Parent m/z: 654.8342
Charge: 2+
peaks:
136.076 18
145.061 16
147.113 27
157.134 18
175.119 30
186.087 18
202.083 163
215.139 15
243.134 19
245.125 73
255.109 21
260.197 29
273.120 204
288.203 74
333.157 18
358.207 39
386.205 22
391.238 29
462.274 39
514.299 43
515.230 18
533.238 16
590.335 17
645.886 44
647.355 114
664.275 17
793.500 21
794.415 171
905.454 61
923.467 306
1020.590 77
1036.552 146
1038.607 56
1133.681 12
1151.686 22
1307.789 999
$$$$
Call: SGGAIEFGQAMLK
ID confidence: firm
Theoretical neutral mass: 1307.6544 Da
Precursor mass error: -0.4 ppm
Intensity explained: 46%
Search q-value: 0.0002
Explained peaks: 147.113 is y1; 260.197 is y2; 391.238 is y3; 462.274 is y4; 590.335 is y5; 647.355 is y6; 923.467 is y8; 1036.552 is y9; 145.061 is b2; 202.083 is b3; 273.120 is b4; 386.205 is b5; 905.454 is y8-H2O; 255.109 is b4-H2O; 245.125 is a4; 358.207 is a5; 186.087 is int GQ; 215.139 is int IE-CO; 243.134 is int IE; 333.157 is int FGQ

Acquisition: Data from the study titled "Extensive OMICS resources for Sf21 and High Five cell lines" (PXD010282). Species in the dataset: Spodoptera frugiperda and Trichoplusia ni. Experimental condition: strain: High Five; material: cells; extract: tryptic peptides, high pH reversed-phase prefractionated; method: MaxQuant Andromeda peak list, HCD FTMS. Protease for the digest: trypsin. Fragment m/z values are singly charged equivalents where a charge could be assigned, and as recorded otherwise.